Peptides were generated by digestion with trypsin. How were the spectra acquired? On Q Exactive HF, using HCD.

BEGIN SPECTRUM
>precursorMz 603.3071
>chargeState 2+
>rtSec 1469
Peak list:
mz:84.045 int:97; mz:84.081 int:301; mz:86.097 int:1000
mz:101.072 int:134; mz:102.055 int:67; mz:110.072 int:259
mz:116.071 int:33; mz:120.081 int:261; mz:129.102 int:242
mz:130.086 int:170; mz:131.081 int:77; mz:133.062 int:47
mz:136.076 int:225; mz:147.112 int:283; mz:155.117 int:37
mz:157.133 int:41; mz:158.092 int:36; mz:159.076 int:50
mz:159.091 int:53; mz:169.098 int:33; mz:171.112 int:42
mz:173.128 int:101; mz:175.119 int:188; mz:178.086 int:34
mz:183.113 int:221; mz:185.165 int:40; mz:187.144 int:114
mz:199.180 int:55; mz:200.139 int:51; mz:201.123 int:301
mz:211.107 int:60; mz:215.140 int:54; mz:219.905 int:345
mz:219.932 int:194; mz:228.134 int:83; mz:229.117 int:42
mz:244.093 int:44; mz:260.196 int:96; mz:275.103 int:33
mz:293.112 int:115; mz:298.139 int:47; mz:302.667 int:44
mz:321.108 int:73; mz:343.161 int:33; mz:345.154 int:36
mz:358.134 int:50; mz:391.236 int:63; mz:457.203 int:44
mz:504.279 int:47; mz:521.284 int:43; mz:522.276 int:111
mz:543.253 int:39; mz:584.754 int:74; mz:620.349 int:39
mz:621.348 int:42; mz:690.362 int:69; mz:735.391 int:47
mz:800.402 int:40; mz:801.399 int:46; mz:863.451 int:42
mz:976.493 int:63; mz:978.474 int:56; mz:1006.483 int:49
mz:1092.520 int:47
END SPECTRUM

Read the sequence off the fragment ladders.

Given a precursor m/z of 603.3071 and a charge of 2+, the neutral mass equals 1204.600 Da.

y ladder, starting at 19.018 for water plus a proton, read from the C-terminus:
y1 147.112: +128.094 = K
y2 260.196: +113.084 = L/I
y3 391.236: +131.040 = M
y4 522.276: +131.040 = M
y5 621.348: +99.072 = V
y6 735.391: +114.043 = N
y7 863.451: +128.060 = Q
y8 978.474: +115.023 = D
y9 1092.520: +114.046 = N
Final y -> MH+: 113.09 = L/I

b-ion ladder, read starting at the N-terminus, from a single proton (1.007):
b2 228.134: +227.127 = a gap consistent with A + R, or L/I + N, or Q + V
b3 343.161: +115.027 = D

The match is the peptide INDQNVMMLK. Its calculated mass is 1204.594 Da. Caveat: nothing in these steps tells L from I.

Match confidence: 0.99
Peak assignments:
- 84.05: Q-NH3 immonium
- 84.08: K-NH3 immonium
- 86.10: L/I immonium
- 101.07: Q immonium
- 129.10: y1-H2O
- 130.09: y1-NH3
- 147.11: y1
- 200.14: a2
- 211.11: b2-NH3
- 228.13: b2
- 260.20: y2
- 302.67: y5-NH3^2+
- 343.16: b3
- 358.13: int. NDQ
- 391.24: y3
- 457.20: int. DQNV
- 522.28: y4
- 621.35: y5
- 735.39: y6
- 863.45: y7
- 978.47: y8
- 1092.52: y9